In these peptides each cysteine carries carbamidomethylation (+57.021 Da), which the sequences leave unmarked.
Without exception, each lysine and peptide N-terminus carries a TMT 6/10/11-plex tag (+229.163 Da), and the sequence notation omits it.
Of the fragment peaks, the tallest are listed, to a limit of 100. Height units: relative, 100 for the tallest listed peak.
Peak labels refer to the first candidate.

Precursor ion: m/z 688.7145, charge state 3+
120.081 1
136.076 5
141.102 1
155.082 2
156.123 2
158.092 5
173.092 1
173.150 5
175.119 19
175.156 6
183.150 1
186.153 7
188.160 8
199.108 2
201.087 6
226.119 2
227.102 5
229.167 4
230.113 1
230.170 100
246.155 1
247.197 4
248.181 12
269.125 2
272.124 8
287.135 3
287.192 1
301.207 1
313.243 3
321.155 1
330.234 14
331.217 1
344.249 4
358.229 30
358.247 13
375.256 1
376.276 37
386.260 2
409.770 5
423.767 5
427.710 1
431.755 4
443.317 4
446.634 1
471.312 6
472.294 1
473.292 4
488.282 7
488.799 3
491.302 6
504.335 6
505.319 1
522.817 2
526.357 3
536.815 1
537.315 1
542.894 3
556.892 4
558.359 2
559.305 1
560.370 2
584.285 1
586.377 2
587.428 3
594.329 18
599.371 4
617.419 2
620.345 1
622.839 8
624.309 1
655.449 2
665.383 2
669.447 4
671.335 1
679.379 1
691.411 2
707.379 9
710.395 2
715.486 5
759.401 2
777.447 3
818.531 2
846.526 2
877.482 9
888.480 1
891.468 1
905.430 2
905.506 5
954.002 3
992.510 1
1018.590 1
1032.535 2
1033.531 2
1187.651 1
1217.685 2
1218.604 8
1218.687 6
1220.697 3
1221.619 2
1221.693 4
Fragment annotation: 376.276 y1 +K, 491.302 y2 +D, 246.155 y2^2+, 620.345 y3 +E, 707.379 y4 +S, 877.482 y6 +GL, 992.510 y7 +D, 1218.604 y9 +PE, 358.229 b1 +Q, 715.486 b2 +K, 358.247 b2^2+, 846.526 b3 +M, 423.767 b3^2+, 472.294 b4^2+ +P, 536.815 b5^2+ +E, 1187.651 b6 +D, 594.329 b6^2+, 622.839 b7^2+ +G, 679.379 b8^2+ +L, 473.292 y2-18, 330.234 a1, 818.531 a3, 230.170 intact tag, 537.315 b5^2+ iso1
Top hit: QKMPEDGLSEDK, probability 99%
Formula: C80[13C]12H153N18[15N]3O29S; Calculated monoisotopic mass: 2063.1177 Da; Error: +1.9 ppm; Cleavages seen: 11 of 11; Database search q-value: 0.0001; Protein match: Caldesmon 1 (Cald1, E9QA15); Residues: 596-607; Protein's organism: Mus musculus; Observed mass: 2063.122 Da

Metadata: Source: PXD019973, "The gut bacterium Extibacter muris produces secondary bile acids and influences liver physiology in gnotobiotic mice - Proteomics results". In terms of species, the sample is from Mus musculus. Sample details: material: liver. The peptides come from proteins digested with trypsin. Measurements were performed with Q Exactive HF as the instrument.